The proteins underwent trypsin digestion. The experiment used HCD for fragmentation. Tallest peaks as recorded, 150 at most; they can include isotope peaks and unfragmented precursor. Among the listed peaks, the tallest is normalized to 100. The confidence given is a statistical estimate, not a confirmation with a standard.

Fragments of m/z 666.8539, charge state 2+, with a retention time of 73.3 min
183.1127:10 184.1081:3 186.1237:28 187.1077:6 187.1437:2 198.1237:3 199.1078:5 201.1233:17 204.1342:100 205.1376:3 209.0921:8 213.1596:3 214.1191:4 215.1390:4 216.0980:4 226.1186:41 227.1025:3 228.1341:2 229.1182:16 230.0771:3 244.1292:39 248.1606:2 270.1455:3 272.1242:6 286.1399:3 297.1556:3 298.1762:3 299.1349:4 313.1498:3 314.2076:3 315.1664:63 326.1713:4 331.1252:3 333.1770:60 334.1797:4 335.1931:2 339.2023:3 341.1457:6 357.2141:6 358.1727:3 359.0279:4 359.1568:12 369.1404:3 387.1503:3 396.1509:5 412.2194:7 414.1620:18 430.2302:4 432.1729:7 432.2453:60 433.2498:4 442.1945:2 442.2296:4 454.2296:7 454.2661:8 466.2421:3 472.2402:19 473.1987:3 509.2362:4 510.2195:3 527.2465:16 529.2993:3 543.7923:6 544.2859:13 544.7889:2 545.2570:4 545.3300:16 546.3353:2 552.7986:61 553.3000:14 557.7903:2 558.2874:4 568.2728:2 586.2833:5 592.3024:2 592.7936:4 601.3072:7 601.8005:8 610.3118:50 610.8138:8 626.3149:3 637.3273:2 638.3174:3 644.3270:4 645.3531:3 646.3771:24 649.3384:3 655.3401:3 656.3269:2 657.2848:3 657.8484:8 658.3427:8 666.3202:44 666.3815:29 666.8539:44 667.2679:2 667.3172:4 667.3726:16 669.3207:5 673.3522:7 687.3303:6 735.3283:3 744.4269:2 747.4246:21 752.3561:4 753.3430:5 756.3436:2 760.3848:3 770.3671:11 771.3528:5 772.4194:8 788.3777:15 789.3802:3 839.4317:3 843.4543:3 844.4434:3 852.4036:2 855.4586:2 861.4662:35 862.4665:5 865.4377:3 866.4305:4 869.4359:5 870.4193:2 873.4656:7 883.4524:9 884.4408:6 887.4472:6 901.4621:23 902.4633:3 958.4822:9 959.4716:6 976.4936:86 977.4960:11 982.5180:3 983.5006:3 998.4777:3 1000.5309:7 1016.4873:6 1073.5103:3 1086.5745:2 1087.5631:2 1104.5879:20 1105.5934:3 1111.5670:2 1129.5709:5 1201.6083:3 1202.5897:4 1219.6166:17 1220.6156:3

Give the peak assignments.
y2 (204.1342); y3 (333.1770); y4 (432.2453); y5 (545.3300); y6 (646.3771); y7 (747.4246); y8 (861.4662); y9 (976.4936); y10 (1104.5879); y10 2+ (552.7986); y11 (1219.6166); y11 2+ (610.3118); b2 (229.1182); b3 (357.2141); b4 (472.2402); b5 (586.2833); b6 (687.3303); b7 (788.3777); b8 (901.4621); b9 (1000.5309); b10 (1129.5709); y2-H2O (186.1237); y2-NH3 (187.1077); y3-H2O (315.1664); y8-H2O (843.4543); y8-NH3 (844.4434); y9-H2O (958.4822); y9-NH3 (959.4716); y10-H2O (1086.5745); y10-NH3 (1087.5631); y10-H2O 2+ (543.7923); y10-NH3 2+ (544.2859); y11-H2O (1201.6083); y11-NH3 (1202.5897); y11-H2O 2+ (601.3072); y11-NH3 2+ (601.8005); b3-H2O (339.2023); b4-H2O (454.2296); b5-H2O (568.2728); b6-H2O (669.3207); b7-H2O (770.3671); b7-NH3 (771.3528); b8-H2O (883.4524); b8-NH3 (884.4408); b8-H2O 2+ (442.2296); b9-H2O (982.5180); b9-NH3 (983.5006); b10-H2O (1111.5670); a2 (201.1233); a5 (558.2874); a7 (760.3848); a8 (873.4656); prec-H2O 2+ (657.8484); prec 2+ (666.8539); internal TI-CO (187.1437); internal IV (213.1596); internal TI (215.1390); internal NT (216.0980); internal DN (230.0771); internal DK (244.1292); internal VEG (286.1399); internal TIV (314.2076); internal DNT (331.1252); internal KDN (358.1727); internal DKD (359.1568); internal NTTI (430.2302); internal DNTT (432.1729); internal DKDN (473.1987); y2 13C (205.1376); y3 13C (334.1797); y4 13C (433.2498); y10-NH3 2+ 13C (544.7889); y5 13C (546.3353); y10 2+ 13C (553.3000); y11 2+ 13C (610.8138); b7 13C (789.3802); y8 13C (862.4665); b8 13C (902.4633); y9 13C (977.4960); y10 13C (1105.5934); y11 13C (1220.6156)

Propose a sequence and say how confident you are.
IDKDNTTIVEGK
P(correct): 0.99

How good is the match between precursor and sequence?
That is an error of 0.0 ppm, since the calculated m/z is 666.8539.